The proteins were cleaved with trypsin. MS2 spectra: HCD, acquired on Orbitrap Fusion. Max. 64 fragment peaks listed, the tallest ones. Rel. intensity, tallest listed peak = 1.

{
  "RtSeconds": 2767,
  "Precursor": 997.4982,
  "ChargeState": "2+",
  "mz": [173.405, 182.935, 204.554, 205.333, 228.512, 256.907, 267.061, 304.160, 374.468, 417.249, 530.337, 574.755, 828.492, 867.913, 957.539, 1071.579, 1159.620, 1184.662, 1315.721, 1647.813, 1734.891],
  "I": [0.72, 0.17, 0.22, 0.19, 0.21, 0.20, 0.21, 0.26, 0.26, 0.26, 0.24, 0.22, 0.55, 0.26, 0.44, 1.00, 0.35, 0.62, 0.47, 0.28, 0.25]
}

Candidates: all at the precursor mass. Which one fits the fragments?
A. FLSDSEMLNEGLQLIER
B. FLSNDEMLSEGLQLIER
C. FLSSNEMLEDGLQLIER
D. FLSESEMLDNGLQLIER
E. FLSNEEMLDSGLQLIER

The peptide is FLSDSEMLNEGLQLIER (A).

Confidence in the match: high
Annotated peaks: [(304.16, "y2"), (417.25, "y3"), (530.34, "y4"), (828.49, "y7"), (957.54, "y8"), (1071.58, "y9"), (1184.66, "y10"), (1315.72, "y11")]